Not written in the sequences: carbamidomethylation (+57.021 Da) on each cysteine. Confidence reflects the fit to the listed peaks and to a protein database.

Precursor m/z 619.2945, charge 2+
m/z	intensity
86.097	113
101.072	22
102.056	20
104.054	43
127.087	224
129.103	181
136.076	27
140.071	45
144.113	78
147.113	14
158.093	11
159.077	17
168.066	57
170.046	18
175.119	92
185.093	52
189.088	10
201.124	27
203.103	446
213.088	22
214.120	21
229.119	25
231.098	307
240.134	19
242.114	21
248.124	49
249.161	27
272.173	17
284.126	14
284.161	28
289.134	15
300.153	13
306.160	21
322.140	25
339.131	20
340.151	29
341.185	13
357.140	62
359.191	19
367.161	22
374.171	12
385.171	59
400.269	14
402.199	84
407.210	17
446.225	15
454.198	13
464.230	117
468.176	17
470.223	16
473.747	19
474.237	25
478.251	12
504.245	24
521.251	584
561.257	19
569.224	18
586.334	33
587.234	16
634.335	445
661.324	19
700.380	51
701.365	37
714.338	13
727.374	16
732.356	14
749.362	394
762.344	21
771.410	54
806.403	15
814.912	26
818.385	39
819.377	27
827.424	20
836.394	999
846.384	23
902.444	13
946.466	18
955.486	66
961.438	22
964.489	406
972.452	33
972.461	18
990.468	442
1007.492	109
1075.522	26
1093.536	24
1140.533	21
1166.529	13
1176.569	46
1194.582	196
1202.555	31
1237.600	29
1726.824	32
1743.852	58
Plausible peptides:
1. TEK[+43.0058]SDLGGTMR (90%)
Modified residues: carbamylation on K3; Chemical formula: C48H84N16O20S; Precursor mass error: -1.9 ppm; Bond coverage: 9 of 10; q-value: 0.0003; Precursor neutral mass: 1236.574 Da
Annotated peaks:
86.097,imm L/I
102.056,imm E
104.054,imm M
158.093,y1-NH3
159.077,int. GT
175.119,y1
201.124,int. DL-CO
203.103,a2
213.088,b2-H2O
229.119,int. DL
231.098,b2
289.134,y2-NH3
306.160,y2
374.171,int. K[+43.0058]SD
385.171,b3-NH3
402.199,b3
407.210,y3
464.230,y4
521.251,y5
587.234,b5-NH3
634.335,y6
749.362,y7
818.385,y8-H2O
836.394,y8
990.468,y9-NH3
1007.492,y9

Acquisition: Sample origin: Enterobacter cloacae. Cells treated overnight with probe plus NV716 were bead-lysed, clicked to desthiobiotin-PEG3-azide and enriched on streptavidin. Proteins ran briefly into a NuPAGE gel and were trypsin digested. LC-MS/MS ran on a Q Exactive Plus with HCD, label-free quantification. Recorded for this sample: strain: ATCC 23355; material: cell lysate; extract: streptavidin enrichment of click-labelled proteins. The peptides come from proteins digested with trypsin. Mass spectrometer: Q Exactive Plus. The peak lists were processed by MaxQuant, which moves fragments of known charge to their 1+ m/z.